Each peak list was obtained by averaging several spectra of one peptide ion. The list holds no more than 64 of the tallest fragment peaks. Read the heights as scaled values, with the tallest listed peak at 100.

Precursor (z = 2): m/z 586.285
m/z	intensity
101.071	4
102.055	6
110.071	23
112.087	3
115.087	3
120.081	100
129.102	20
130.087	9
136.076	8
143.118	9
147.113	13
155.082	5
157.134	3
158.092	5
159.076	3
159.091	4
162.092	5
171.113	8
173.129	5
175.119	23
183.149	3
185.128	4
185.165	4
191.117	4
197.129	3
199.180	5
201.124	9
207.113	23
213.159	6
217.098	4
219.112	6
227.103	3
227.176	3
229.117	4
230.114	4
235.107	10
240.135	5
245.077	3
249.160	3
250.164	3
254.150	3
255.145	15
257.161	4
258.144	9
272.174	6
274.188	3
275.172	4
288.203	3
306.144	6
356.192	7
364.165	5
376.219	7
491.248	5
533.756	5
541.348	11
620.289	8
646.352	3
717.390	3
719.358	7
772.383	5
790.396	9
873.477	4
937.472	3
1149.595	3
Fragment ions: {"147.113": "y1 +K", "275.172": "y2 +Q", "376.219": "y3 +T", "491.248": "y4 +D", "620.289": "y5 +E", "719.358": "y6 +V", "790.396": "y7 +A", "937.472": "y8 +F", "235.107": "b2 +FS", "129.102": "y1-H2O", "130.087": "y1-NH3", "257.161": "y2-H2O", "258.144": "y2-NH3", "772.383": "y7-H2O", "217.098": "b2-H2O", "364.165": "b3-H2O", "207.113": "a2", "143.118": "int AV-CO", "171.113": "int AV", "191.117": "int FA-CO", "201.124": "int VE-CO", "219.112": "int FA", "229.117": "int VE", "230.114": "int TQ", "245.077": "int ED", "306.144": "int SFA", "101.071": "immonium Q", "102.055": "immonium E", "120.081": "immonium F"}
Suggested sequence: FSFAVEDTQK
Match confidence: 0.99
Modified residues: none
Molecular formula: C53H78N12O18
Calculated monoisotopic mass: 1170.5557 Da
Matched intensity: 61%
Cleavages seen: 8 of 9
From protein: Alanine--tRNA ligase (alaS, P00957)
Organism: Escherichia coli

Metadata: Sample organism: Escherichia coli. Tandem mass spectra were obtained by HCD.